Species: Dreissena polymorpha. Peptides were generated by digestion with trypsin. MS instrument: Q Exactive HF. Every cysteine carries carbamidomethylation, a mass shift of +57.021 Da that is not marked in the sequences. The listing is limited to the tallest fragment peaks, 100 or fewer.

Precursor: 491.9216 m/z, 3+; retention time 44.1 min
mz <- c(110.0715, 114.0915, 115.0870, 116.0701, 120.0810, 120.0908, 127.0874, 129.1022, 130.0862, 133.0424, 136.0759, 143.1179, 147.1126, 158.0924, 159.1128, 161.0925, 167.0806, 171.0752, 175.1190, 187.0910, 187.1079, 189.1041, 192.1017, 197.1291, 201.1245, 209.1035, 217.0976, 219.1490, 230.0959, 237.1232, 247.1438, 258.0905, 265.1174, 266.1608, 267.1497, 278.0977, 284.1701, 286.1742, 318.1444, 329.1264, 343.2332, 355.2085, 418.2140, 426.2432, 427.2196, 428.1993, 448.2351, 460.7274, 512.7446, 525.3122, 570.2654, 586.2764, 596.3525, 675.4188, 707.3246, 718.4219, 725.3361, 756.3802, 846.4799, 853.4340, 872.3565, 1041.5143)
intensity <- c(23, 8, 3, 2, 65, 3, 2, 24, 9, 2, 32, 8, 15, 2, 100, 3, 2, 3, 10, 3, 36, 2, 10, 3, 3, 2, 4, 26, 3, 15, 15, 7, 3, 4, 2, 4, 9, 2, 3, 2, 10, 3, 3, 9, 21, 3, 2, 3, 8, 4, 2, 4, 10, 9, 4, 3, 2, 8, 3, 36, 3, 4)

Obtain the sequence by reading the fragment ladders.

The precursor sits at m/z 491.9216 with charge 3+, so the neutral mass is 1472.743 Da.

y ladder (C-terminus first), start = water + proton (19.018):
y1 147.1126: +128.0948 = K
y2 284.1701: +137.0575 = H
y3 355.2085: +71.0384 = A
y4 426.2432: +71.0347 = A
y5 525.3122: +99.0690 = V
y6 596.3525: +71.0403 = A
y7 756.3802: +160.0277 = C(+57.02)
y8 853.4340: +97.0538 = P
y10 1041.5143: +188.0803 = possibly G + M, or S + T
Subtracting the last y ion from MH+: 432.24 = an open gap

b ladder, starting at 1.007 for a proton, read from the N-terminus:
b2 187.1079: +186.1006 = possibly S + V
b3 286.1742: +99.0663 = V

Given the precursor mass, the b ion at 286.1742 and the y ion at 1041.5143 break bonds that are 147.07 apart: F

Reading, N- to C-terminus: (186.1006 Da)VF(188.0803 Da)PCAVAAHK (unresolved stretches are given as masses).

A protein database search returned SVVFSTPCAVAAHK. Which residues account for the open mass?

Gap 186.1006 -> SV (186.100)
Gap 188.0803 -> ST (188.080)
The peptide's calculated mass is 1472.745 Da.

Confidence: high, 99%
Identified fragments:
a2 159.11
imm. F 120.08
b2 187.11
y8 853.43
int. VF-CO 219.15
y1-H2O 129.10
imm. H 110.07
y8^2 427.22
int. VF 247.14
y1 147.11
y6 596.35
y1-NH3 130.09
y2 284.17
y4 426.24
y7 756.38
y10-NH3^2 512.74
int. PC 258.09
y2-H2O 266.16
y5 525.31
y10 1041.51
y11-NH3^2 586.28
y3 355.21
int. PC-CO 230.10
int. PCAVAA 570.27
int. PCA 329.13
int. AH 209.10
b3 286.17
imm. C(cam) 133.04